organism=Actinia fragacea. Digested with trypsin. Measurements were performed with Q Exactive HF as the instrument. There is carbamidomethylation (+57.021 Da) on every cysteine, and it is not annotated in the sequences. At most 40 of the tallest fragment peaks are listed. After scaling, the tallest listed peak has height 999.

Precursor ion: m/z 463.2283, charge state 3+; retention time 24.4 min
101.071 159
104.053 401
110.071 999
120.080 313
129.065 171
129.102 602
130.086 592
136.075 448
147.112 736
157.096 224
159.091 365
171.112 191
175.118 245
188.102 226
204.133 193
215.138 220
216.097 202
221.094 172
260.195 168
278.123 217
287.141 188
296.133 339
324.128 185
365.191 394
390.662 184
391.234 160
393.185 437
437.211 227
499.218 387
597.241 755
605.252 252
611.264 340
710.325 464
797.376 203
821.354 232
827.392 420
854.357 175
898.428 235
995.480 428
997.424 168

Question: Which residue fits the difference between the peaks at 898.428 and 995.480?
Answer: The gap amounts to 97.052; the matching residue is proline (P) at residue mass 97.053.

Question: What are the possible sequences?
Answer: PSAHPTYQDMIK [0.99]

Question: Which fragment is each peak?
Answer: imm Q (101.071), imm M (104.053), imm H (110.071), y1-H2O (129.102), y1-NH3 (130.086), imm Y (136.075), y1 (147.112), a2 (157.096), y2 (260.195), internal SAH-H2O (278.123), b6-H2O++ (287.141), internal SAH (296.133), a4 (365.191), y3 (391.234), b4 (393.185), b9++ (499.218), internal PTYQD (605.252), y6 (797.376), y7 (898.428), y8 (995.480), b9 (997.424)

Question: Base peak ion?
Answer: The ion imm H gives the peak at m/z 110.071; it corresponds to the immonium ion of histidine.